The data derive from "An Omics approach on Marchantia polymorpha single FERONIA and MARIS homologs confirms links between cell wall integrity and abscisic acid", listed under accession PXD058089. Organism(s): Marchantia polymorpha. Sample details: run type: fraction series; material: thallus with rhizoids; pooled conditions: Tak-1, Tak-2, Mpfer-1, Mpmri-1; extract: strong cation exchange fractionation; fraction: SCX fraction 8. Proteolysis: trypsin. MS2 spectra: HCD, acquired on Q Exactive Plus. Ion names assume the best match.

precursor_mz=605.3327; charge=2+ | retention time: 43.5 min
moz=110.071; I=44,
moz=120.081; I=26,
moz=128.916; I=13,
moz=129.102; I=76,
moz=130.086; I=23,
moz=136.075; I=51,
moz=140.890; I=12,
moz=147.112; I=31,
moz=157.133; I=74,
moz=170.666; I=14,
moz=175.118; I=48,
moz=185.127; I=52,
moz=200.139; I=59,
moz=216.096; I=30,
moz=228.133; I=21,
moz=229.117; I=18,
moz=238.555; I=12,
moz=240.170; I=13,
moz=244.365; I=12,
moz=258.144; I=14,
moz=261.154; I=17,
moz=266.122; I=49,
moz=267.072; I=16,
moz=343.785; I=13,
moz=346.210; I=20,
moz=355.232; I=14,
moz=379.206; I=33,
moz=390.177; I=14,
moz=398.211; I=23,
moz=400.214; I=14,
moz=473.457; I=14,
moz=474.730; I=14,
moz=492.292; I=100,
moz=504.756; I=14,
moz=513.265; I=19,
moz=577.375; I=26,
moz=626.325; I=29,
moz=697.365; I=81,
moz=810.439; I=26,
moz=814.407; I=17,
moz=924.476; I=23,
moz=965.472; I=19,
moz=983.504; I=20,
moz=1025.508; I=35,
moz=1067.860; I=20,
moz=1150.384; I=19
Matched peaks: 147.112 y1 +K, 261.154 y2 +N, 398.211 y3 +H, 626.325 y5 +LD, 697.365 y6 +A, 810.439 y7 +L, 924.476 y8 +N, 1025.508 y9 +T, 513.265 y9++, 185.127 b2 +AL, 400.214 b4 +TN, 129.102 y1-H2O, 130.086 y1-NH3, 504.756 y9-NH3++, 157.133 a2, 110.071 immonium H
Assignment: ALTNLALDHNK
Reliability: 0.99
Calculated monoisotopic mass: 1208.6513 Da
Share of listed intensity explained: 44%
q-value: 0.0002
Source protein: Ubiquitin-like domain-containing protein (AXG93_285s1340, A0A176VS16)